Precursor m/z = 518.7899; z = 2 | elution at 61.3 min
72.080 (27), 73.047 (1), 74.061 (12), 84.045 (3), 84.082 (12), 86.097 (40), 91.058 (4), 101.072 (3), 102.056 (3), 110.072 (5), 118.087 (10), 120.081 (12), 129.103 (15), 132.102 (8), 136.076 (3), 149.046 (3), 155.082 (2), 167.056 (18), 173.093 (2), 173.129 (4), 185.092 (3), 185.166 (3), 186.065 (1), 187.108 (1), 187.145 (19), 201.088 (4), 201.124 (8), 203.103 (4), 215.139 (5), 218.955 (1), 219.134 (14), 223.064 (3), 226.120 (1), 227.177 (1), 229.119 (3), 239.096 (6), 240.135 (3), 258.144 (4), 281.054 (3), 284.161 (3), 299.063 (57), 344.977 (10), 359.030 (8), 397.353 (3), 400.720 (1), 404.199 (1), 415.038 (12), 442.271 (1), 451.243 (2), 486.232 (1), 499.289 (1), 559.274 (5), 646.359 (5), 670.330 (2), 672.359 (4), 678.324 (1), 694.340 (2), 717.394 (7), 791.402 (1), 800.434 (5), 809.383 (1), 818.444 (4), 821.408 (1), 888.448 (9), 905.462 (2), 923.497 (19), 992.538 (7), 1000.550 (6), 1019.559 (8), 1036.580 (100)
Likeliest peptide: KEAIGFATTV
Posterior probability: 0.99
Formula: C47H77N11O15
Calculated monoisotopic mass: 1035.5601 Da
Share of listed intensity explained: 31%
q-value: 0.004
Source protein: E3 ubiquitin-protein ligase UBR2 (UBR2, Q8IWV8)
Protein positions: 255-264
Interpreted peaks: 86.097 Imm-L/I; 72.080 Imm-V; 219.134 y2; 74.061 Imm-T; 120.081 Imm-F; 84.082 Imm-K-17; 118.087 y1; 201.124 y2-18; 717.394 b7; 646.359 b6; 800.434 b8-18; 818.444 b8; 258.144 b2; 84.045 Imm-E-18; 102.056 Imm-E; 240.135 b2-18; 451.243 b9-18^2+; 499.289 b5; 400.720 b8-18^2+; 442.271 b4

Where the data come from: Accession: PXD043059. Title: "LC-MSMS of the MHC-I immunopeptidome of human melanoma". The sample under study is from Homo sapiens. Experimental condition: extract: MHC class I immunoprecipitated peptides. Was there a digestion step? No, the peptides were measured without protease treatment. Acquisition instrument: orbitrap.